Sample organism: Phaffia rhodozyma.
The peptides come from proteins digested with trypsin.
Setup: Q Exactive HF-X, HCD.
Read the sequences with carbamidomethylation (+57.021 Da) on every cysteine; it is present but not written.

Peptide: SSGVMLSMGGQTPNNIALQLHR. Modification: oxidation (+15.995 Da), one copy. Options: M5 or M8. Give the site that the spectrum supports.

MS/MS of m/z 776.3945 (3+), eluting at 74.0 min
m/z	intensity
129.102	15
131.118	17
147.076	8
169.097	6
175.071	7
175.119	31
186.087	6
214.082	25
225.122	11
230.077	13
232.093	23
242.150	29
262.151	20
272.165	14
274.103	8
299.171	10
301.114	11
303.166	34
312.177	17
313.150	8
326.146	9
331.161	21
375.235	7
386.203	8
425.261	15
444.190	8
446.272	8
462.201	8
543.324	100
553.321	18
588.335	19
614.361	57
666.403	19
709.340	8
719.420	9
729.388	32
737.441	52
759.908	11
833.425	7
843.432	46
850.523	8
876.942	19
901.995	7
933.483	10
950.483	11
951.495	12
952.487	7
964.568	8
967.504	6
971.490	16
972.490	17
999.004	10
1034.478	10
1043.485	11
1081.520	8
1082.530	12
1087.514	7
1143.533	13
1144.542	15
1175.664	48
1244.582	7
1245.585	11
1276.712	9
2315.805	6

What is seen for b5 at 462.201, y16++ at 876.942 and y17++ at 933.483 fits M8 and does not fit M5. Modified at M8: SSGVMLSM[Oxidation]GGQTPNNIALQLHR.

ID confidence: secure
Assignments: [(737.441, "y6"), (1175.664, "y10"), (303.166, "a4"), (175.119, "y1"), (214.082, "b3-H2O"), (232.093, "b3"), (331.161, "b4"), (666.403, "y5"), (876.942, "y16++"), (588.335, "y10++"), (553.321, "y4"), (312.177, "y2"), (425.261, "y3"), (759.908, "y14++"), (999.004, "y18++"), (933.483, "y17++"), (1276.712, "y11"), (326.146, "int. PNN"), (462.201, "b5"), (964.568, "y8"), (313.150, "b4-H2O"), (147.076, "a2"), (850.523, "y7"), (444.190, "b5-H2O"), (175.071, "b2"), (833.425, "y15++")]
Likely co-fragmented peptide: IQGLGHLCAMTGDGANDAPALSR, charge 3, m/z 775.71; its peaks: b2 242.150, y2 262.151, b3 299.171, y3 375.235, y4 446.272, y5 543.324, y6 614.361, b7 719.420, y7 729.388, y8 843.432, b9 950.483, y10 971.490, b10 1081.520, y12 1143.533, y13 1244.582